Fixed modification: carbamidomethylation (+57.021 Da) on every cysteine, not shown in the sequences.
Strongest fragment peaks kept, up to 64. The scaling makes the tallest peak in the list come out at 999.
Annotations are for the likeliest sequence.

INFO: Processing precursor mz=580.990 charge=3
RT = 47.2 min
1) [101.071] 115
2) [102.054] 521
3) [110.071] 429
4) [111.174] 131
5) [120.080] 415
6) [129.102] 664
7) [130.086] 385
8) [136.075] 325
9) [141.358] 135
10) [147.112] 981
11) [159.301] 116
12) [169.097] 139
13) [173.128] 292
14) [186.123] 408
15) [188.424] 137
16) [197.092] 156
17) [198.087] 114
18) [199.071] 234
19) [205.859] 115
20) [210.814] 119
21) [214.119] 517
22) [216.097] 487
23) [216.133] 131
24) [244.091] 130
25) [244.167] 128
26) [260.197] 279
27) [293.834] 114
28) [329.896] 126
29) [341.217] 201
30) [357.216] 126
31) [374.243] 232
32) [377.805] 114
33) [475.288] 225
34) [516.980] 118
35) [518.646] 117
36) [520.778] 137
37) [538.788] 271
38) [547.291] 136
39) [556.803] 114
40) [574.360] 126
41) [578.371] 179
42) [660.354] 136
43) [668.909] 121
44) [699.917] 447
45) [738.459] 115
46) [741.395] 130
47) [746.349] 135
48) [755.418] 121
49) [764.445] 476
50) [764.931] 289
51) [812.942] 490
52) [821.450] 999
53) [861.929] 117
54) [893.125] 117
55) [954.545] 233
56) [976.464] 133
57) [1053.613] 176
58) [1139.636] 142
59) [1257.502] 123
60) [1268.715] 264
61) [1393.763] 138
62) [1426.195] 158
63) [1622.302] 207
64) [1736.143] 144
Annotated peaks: 101.07: Imm-Q; 102.05: Imm-E; 129.10: y1-H2O; 130.09: y1-NH3; 147.11: y1; 186.12: a2; 197.09: b2-NH3; 214.12: b2; 260.20: y2; 357.22: y3-NH3; 374.24: y3; 475.29: y4; 574.36: y5; 578.37: y10 2+; 699.92: y12 2+; 741.40: b13 2+; 755.42: y13-H2O 2+; 812.94: y14-NH3 2+; 821.45: y14 2+
Rank 1: VNENELLRQAVTNLK
Probability correct: 99%
Alternative assignments: none in contention
Modifications: none | Share of listed intensity explained: 46% | Backbone bonds with an ion: 9 of 14 | Source protein: Thyroid receptor-interacting protein 11 (TRIP11, Q15643) | Species: Homo sapiens

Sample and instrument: The sample analysed here came from Homo sapiens. Cleaved with trypsin. Acquired with HCD fragmentation.